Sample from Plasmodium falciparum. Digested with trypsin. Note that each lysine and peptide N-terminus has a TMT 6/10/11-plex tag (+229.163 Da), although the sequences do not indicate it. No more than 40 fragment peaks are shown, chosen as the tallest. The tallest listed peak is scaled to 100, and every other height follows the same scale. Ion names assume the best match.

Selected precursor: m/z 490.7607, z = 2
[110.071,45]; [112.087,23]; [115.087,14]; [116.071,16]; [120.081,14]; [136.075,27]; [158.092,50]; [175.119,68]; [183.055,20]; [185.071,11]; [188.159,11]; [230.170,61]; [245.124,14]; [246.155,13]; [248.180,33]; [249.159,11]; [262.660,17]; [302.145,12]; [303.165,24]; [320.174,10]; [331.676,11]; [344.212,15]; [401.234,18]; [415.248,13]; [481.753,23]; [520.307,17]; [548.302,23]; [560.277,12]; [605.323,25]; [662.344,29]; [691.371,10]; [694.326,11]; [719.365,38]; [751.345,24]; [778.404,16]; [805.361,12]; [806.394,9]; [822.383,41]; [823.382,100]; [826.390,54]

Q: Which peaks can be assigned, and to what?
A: y1 +R (175.119), y8 (694.326), b2 +GG (344.212), b3 +G (401.234), b4 +F (548.302), b5 +G (605.323), b6 +G (662.344), b7 +G (719.365), b8 +S (806.394), y1-NH3 (158.092), y2-NH3 (245.124), y3-NH3 (302.145), a4 (520.307), a7 (691.371), a8 (778.404), precursor-H2O++ (481.753), imm. R-NH3 (112.087), imm. F (120.081), intact tag (230.170)

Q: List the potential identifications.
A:
1. GGGFGGGSR | near certain, 99%